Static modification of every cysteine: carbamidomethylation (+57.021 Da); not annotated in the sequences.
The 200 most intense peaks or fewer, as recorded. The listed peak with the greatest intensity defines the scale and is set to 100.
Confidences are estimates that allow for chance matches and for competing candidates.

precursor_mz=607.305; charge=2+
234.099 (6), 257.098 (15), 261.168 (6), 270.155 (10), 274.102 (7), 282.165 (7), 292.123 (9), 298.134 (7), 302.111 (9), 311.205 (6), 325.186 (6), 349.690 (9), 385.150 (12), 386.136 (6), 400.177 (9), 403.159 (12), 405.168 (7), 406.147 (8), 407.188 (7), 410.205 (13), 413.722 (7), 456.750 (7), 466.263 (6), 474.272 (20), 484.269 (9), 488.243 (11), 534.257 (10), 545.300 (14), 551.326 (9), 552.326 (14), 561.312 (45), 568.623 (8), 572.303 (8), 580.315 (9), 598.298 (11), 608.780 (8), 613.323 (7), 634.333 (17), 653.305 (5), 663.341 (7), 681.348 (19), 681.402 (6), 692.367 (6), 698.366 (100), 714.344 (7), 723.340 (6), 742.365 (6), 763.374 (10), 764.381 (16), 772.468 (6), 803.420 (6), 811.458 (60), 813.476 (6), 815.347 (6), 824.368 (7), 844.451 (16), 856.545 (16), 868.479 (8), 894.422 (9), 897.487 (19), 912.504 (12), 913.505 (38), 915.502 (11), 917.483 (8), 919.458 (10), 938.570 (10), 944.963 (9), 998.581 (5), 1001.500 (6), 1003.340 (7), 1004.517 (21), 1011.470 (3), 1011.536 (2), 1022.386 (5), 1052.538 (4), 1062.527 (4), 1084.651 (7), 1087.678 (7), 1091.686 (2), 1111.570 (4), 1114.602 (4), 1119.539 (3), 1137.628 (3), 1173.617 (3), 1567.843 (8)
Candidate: DWTIHSWIR - very likely
Modified residues: none
Share of listed intensity explained: 35%
Bond coverage: 5 of 8
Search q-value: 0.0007
Ion assignments:
302.111 → b2+
349.690 → y5++
385.150 → b3-H2O+
403.159 → b3+
456.750 → y7++
474.272 → y3+
561.312 → y4+
598.298 → parent-H2O++
653.305 → b5+
681.348 → y5-NH3+
698.366 → y5+
811.458 → y6+
912.504 → y7+

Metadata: The sample was obtained from Mus musculus. Conditions of this sample: material: sperm from caudal epididymis; time: 8 weeks old; multiplexed genotypes: Tmem232 knockout and wild type. Proteins were subjected to digestion with trypsin. Acquired on timsTOF Pro. Multiply charged fragments may be listed at their singly charged m/z, since the data were charge-deconvoluted.